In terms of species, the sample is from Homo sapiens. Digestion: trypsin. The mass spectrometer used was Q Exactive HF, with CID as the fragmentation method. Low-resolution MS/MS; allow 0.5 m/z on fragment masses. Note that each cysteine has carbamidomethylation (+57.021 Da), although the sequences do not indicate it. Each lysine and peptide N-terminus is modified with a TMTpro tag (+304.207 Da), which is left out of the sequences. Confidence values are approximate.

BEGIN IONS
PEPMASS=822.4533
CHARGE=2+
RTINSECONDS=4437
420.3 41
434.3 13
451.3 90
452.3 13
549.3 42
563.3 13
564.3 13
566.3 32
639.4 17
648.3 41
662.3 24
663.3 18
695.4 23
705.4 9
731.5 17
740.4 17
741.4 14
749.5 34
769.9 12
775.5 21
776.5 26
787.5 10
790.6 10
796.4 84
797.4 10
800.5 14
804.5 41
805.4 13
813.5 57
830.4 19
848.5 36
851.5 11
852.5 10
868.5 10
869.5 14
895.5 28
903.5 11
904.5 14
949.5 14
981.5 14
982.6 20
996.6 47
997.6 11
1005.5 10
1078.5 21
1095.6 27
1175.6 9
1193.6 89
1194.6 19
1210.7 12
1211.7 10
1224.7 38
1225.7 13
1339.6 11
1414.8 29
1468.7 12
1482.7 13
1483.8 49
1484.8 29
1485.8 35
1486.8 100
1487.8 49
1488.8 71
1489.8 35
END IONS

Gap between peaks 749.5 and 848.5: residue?
The gap equals 99.0 and corresponds to valine (V), which has a residue mass of 99.1.

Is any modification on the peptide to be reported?
No, none.

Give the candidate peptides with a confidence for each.
DEVTVTEDK - very strong

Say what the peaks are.
y(1) (451.3), b(8) (1193.6), y(4) (796.4), precursor-H2O++ (813.5), y(6) (996.6), b(2) (549.3), b(1) (420.3), b(3) (648.3), y(8) (1224.7), b(5) (848.5), b(4) (749.5), y(2) (566.3), y(5) (895.5), y(7) (1095.6), y(3) (695.4), b(7) (1078.5), b(8) isotope (1194.6), b(5)-H2O (830.4), b(4)-H2O (731.5), b(6) (949.5), y(1) isotope (452.3), y(1)-NH3 (434.3), y(8) isotope (1225.7), y(6) isotope (997.6), y(4) isotope (797.4), b(8)-H2O (1175.6)

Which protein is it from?
Large ribosomal subunit protein P1 (RPLP1, P05386), residues 19 to 27.

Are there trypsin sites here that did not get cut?
None were missed.